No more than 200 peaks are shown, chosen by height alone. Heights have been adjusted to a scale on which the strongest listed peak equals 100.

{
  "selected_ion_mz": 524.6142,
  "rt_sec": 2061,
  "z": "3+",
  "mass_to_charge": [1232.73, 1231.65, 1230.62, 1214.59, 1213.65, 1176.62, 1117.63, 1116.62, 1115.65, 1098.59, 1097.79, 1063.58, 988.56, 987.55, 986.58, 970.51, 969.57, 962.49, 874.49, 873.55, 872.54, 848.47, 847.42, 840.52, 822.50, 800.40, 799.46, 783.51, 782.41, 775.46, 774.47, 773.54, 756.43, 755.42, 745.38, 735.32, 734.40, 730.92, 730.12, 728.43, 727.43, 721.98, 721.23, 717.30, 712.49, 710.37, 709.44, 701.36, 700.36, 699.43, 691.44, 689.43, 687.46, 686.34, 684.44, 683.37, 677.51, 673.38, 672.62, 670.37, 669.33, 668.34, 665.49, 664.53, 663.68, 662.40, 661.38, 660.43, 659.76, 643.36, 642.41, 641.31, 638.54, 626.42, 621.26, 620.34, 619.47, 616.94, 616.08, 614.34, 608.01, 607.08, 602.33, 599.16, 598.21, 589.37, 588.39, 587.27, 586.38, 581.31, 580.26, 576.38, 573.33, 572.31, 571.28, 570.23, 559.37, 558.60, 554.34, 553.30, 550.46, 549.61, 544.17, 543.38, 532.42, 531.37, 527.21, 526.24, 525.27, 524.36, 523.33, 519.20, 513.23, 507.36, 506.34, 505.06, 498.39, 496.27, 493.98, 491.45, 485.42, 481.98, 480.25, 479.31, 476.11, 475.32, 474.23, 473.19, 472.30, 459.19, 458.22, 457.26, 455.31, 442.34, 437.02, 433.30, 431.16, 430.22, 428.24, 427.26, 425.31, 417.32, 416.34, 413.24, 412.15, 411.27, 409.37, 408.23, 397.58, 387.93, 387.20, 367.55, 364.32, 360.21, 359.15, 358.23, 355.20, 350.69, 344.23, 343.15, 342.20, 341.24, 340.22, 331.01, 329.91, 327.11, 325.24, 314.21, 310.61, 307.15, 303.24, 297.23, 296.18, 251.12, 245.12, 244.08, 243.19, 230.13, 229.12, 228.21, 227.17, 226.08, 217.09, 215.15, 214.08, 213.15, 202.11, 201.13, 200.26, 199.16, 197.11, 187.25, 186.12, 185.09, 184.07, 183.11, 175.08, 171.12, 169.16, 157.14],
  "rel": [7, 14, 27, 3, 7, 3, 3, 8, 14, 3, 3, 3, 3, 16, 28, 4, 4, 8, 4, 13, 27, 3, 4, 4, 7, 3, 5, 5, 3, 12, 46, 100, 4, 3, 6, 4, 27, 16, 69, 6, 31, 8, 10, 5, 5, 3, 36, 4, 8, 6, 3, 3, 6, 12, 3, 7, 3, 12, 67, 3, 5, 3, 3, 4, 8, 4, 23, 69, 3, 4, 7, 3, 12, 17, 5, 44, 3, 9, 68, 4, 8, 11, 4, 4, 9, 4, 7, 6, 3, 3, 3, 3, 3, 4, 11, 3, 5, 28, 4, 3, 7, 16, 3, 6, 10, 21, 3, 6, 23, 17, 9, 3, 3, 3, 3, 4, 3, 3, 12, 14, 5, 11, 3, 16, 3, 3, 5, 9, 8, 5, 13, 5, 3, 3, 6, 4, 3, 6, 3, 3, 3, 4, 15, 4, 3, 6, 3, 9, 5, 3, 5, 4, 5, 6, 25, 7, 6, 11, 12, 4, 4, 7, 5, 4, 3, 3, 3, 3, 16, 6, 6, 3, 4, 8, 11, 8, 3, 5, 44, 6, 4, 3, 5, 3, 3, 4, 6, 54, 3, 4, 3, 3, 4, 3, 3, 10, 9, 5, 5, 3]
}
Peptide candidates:
#1 IDIDENVIEDIKR | 0.99
PTMs: none
Formula: C67H114N18O25
Mass error: +0.3 ppm
Cleavages seen: 12 of 12
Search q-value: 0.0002
Order taken from the database: none
Peak labels:
y6	773.54
y5	660.43
y12++	730.12
y10++	616.08
y11++	672.62
a2	201.13
y6 13C	774.47
b2	229.12
y9++	558.60
y8	986.58
y7	872.54
y10	1230.62
y5 13C	661.38
y4	531.37
b11-H2O++	626.42
y8 13C	987.55
y3	416.34
y10 13C	1231.65
y9	1115.65
y7 13C	873.55
y8++	493.98
b6++	350.69
y4 13C	532.42
y1	175.08
b6	700.36
y9 13C	1116.62
y2	303.24
b7	799.46
b4	457.26
y3 13C	417.32
b6 13C	701.36
b7 13C	800.40
b5	586.38

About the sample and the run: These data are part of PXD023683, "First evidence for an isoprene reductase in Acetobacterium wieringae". Sample details: organism: enrichment culture (Acetobacterium wieringae and Comamonas sp.); material: cells; medium: H2/bicarbonate minimal medium; treatment: isoprene; time: 10 days. Digestion was done with trypsin. Mass spectrometer: Orbitrap Fusion Lumos. Fragmentation method: HCD. The fragment scans are low resolution (about ±0.5 m/z).